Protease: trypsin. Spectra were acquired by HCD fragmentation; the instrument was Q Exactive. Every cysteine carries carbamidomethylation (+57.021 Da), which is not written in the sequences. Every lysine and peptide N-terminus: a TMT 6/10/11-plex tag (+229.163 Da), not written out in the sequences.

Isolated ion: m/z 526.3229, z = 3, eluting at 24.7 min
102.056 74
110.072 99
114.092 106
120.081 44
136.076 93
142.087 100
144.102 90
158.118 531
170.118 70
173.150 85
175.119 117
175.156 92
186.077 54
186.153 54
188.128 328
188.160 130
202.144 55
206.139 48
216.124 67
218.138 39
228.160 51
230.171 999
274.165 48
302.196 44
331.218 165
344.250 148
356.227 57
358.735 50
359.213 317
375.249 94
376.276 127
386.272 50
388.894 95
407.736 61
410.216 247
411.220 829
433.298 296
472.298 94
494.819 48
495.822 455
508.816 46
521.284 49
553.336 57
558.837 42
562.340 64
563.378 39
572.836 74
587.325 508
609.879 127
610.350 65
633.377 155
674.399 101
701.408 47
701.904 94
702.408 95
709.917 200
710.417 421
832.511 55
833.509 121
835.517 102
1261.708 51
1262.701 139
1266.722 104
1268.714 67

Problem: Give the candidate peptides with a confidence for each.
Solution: EIDKAEGK, 0.99

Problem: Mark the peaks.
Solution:
102.056,Imm-E
230.171,cleaved tag
331.218,a1
359.213,b1
376.276,y1
433.298,y2
472.298,b2
495.822,y5 2+
553.336,y6 2+
562.340,y3
572.836,b6 2+
587.325,b3
609.879,y7 2+
633.377,y4